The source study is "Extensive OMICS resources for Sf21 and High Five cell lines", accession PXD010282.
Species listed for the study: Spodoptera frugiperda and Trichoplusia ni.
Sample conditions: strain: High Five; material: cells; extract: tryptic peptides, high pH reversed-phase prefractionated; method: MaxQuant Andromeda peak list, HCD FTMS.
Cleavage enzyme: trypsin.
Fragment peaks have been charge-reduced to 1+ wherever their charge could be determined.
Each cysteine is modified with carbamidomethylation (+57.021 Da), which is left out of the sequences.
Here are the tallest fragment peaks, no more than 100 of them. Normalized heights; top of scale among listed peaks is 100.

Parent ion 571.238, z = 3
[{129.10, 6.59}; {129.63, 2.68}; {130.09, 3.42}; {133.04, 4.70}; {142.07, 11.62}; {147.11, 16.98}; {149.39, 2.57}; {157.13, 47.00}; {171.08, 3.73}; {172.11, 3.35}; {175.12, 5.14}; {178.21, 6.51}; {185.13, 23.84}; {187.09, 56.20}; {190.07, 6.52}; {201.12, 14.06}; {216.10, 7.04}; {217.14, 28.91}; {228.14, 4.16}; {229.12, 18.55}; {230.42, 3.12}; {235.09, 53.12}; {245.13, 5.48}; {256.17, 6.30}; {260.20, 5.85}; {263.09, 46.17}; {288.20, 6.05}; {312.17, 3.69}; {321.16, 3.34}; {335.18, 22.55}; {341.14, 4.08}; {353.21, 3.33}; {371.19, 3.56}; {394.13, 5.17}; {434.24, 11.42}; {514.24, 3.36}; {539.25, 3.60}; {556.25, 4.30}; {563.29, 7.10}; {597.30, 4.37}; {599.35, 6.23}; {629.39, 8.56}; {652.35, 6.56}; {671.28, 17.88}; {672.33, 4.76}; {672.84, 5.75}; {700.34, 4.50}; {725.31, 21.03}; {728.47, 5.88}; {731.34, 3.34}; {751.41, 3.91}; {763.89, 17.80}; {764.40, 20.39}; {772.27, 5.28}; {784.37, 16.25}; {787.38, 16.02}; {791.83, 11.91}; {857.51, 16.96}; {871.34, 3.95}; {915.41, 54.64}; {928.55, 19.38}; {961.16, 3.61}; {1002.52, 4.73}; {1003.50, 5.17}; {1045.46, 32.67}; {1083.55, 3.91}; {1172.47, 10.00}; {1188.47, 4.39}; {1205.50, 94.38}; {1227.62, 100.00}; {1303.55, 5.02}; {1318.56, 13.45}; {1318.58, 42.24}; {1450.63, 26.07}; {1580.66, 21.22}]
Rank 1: MMMLCEESHEVGMK 99%
Molecular formula: C68H114N18O23S5; Monoisotopic mass: 1710.6908 Da; Share of listed intensity explained: 37%; Bonds covered: 11 of 13; Organism: Trichoplusia ni; Observed mass: 1710.692 Da; Order taken from the database: G12-M13
Peak annotations: {"129.10": "y(1)-H2O", "130.09": "y(1)-NH3", "133.04": "immonium C(cam)", "147.11": "y(1)", "235.09": "a(2)", "263.09": "b(2)", "335.18": "y(3)", "394.13": "b(3)", "434.24": "y(4)", "514.24": "y(9)-H2O++", "563.29": "y(5)", "700.34": "y(6)", "725.31": "y(12)++", "787.38": "y(7)", "1045.46": "y(9)", "1188.47": "y(10)-NH3", "1205.50": "y(10)", "1318.58": "y(11)", "1580.66": "y(13)"}